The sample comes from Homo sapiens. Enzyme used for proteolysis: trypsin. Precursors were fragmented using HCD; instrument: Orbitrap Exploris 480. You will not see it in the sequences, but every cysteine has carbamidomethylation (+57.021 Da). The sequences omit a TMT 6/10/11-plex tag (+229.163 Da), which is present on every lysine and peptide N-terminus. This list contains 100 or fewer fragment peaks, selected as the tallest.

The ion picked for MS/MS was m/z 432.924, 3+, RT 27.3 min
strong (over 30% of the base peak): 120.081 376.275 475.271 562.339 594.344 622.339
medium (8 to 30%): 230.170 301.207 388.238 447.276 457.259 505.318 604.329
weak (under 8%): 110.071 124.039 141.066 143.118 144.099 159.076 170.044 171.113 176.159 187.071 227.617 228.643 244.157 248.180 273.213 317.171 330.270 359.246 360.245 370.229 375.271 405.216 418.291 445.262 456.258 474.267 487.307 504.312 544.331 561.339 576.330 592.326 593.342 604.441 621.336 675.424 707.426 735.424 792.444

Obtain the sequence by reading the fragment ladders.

The precursor at m/z 432.924, charge 3+, has a neutral mass of 1295.750 Da.

y ions: C-terminus first, starting mass water plus a proton (19.018):
y1 376.275: +357.257 = K(+229.16)
y2 505.318: +129.043 = E
y3 562.339: +57.021 = G
y4 675.424: +113.085 = L/I
Gap from the last y ion to MH+: 621.33 = a stretch that the mass alone does not identify

Series: b; read from: N-terminus; start: a proton (1.007):
b1 301.207: +300.200 = A with the terminal +229.16
b2 388.238: +87.031 = S
b3 475.271: +87.033 = S
b4 622.339: +147.068 = F
b5 735.424: +113.085 = L/I
b6 792.444: +57.020 = G
MH+ less water exceeds the last b ion by 486.30, corresponding to possibly E + K(+229.16) (order not shown)

This spectrum was matched to ASSFLGEK, which has a computed mass of 1295.749 Da. Note that the steps do not separate L from I.

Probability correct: 99%
Assignments: 120.081 -> imm F, 143.118 -> int LG-CO, 159.076 -> int GE-CO, 171.113 -> int LG, 187.071 -> int GE, 230.170 -> cleaved tag, 244.157 -> y2-H2O²⁺, 273.213 -> a1, 301.207 -> b1, 359.246 -> y1-NH3, 360.245 -> a2, 370.229 -> b2-H2O, 376.275 -> y1, 388.238 -> b2, 405.216 -> int SFLG, 447.276 -> a3, 457.259 -> b3-H2O, 475.271 -> b3, 487.307 -> y2-H2O, 505.318 -> y2, 544.331 -> y3-H2O, 562.339 -> y3, 594.344 -> a4, 604.329 -> b4-H2O, 622.339 -> b4, 675.424 -> y4, 707.426 -> a5, 735.424 -> b5, 792.444 -> b6